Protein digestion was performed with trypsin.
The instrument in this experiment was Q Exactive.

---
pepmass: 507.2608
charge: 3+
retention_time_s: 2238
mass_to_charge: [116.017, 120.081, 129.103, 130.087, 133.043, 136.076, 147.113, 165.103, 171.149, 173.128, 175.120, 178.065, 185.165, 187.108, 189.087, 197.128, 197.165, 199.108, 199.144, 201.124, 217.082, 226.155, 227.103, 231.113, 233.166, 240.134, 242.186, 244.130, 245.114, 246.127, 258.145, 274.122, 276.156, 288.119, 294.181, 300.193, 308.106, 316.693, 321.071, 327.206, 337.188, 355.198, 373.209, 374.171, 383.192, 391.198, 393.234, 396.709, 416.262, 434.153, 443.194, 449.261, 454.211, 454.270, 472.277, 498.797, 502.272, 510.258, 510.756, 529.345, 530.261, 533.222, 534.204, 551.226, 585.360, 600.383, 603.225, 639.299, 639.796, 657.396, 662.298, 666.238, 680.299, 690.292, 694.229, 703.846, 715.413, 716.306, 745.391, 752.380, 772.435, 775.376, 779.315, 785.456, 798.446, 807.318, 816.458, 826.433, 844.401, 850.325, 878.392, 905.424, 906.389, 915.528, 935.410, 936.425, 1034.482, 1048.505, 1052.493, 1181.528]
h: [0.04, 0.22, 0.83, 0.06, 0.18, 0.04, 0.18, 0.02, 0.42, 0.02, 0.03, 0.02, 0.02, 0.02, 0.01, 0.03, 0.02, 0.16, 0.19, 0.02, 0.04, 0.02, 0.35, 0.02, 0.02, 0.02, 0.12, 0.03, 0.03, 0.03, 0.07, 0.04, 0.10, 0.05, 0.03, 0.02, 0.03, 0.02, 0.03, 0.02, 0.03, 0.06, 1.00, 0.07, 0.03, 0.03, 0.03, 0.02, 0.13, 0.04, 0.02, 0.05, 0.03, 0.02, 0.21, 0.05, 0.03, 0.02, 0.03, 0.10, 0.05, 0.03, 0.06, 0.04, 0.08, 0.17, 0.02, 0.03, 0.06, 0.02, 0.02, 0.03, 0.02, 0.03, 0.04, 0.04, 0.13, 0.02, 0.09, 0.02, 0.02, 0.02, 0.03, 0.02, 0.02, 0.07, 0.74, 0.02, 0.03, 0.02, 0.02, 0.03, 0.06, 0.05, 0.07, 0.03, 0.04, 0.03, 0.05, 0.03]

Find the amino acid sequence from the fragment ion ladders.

Charge 3+ and m/z 507.2608 put the neutral mass of the precursor at 1518.761 Da.

y series, reading in from the C-terminus, initial value water plus a proton (19.018):
y1 147.113: +128.095 = K
y2 276.156: +129.043 = E
y3 373.209: +97.053 = P
y4 472.277: +99.068 = V
y5 585.360: +113.083 = L/I
y6 745.391: +160.031 = C(+57.02)
y7 905.424: +160.033 = C(+57.02)
y8 1052.493: +147.069 = F
y9 1181.528: +129.035 = E
Mass difference, last y ion to MH+: 338.24 = a gap, left open

b series from the N-terminal end, starting value H+ (1.007):
b2 242.186: +241.179 = possibly K + L/I
b? 775.376: +533.190 = a gap, left open
b? 935.410: +160.034 = C(+57.02)
b? 1048.505: +113.095 = L/I

b 242.186 plus y 1181.528 differs from the neutral mass plus two protons by 97.06 = P

Reading, N- to C-terminus: {241.179}PEFC[+57.0215]C[+57.0215]LVPEK (unresolved stretches are given as masses). Each L may be isoleucine.

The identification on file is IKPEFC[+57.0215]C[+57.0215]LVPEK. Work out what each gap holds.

241.179 Da is IK, whose residues add up to 241.179.
Its calculated mass is 1518.757 Da, and the precursor gives 1518.761.

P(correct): 99%
Matched peaks: [(147.11, "y1+"), (276.16, "y2+"), (373.21, "y3+"), (187.11, "y3++"), (472.28, "y4+"), (585.36, "y5+"), (745.39, "y6+"), (905.42, "y7+"), (1052.49, "y8+"), (1181.53, "y9+"), (639.80, "y10++"), (703.85, "y11++"), (242.19, "b2+"), (775.38, "b6+"), (935.41, "b7+"), (1048.51, "b8+"), (129.10, "y1-H2O+"), (130.09, "y1-NH3+"), (258.15, "y2-H2O+"), (355.20, "y3-H2O+"), (454.27, "y4-H2O+"), (1034.48, "y8-H2O+"), (374.17, "internal-PEF"), (434.15, "internal-C[+57.0215]C[+57.0215]L"), (502.27, "internal-KPEF"), (533.22, "internal-C[+57.0215]C[+57.0215]LV"), (534.20, "internal-PEFC[+57.0215]"), (694.23, "internal-PEFC[+57.0215]C[+57.0215]"), (807.32, "internal-PEFC[+57.0215]C[+57.0215]L"), (120.08, "F immonium"), (133.04, "C(cam) immonium"), (936.43, "b7+ M+1")]
Probable co-eluting peptide: VVTDALGALR, charge 2, m/z 507.80; its peaks: y1+ 175.12, b2+ 199.14, b3+ 300.19, y4+ 416.26, y5+ 529.35, y6+ 600.38, y7+ 715.41, y8+ 816.46, y9+ 915.53